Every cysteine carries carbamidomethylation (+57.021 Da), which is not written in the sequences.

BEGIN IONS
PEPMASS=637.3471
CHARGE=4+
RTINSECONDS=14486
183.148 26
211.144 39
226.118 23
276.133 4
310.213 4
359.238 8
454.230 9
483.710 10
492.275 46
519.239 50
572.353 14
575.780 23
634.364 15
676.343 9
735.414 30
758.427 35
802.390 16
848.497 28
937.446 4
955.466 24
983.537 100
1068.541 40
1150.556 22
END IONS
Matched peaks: 359.238 y3 +IAR | 572.353 y5 +NV | 758.427 y6 +W | 983.537 y8 +PQ | 492.275 y8²⁺ | 955.466 b8 | 1068.541 b9 +I | 676.343 b11²⁺ +WP | 937.446 b8-H2O | 183.148 internal-PI-CO | 211.144 internal-PI | 226.118 internal-PQ | 310.213 internal-PIV
Call: IQQHDFSVIWPIVPQWNVIAR
Reliability: 90%
PTMs: none | Calculated mass: 2545.3594 Da | Mass error: -0.0 ppm | Matched intensity: 64% | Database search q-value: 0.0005
Probable co-eluting peptide: HRTEQDAQALPLNEVLTFLQAR [z=4] - 634.364 y5 | 735.414 y6 | 848.497 y7 | 1150.556 b10

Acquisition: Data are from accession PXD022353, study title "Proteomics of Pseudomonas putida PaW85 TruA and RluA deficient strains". The sample was prepared from Pseudomonas putida KT2440. Recorded for this sample: strain: PaW85 (KT2440 isogenic); material: whole cells; genotype: wild type; medium: M9 glucose + casamino acids; time: mid-log phase. Cleavage enzyme: trypsin. The mass spectrometer was LTQ Orbitrap XL.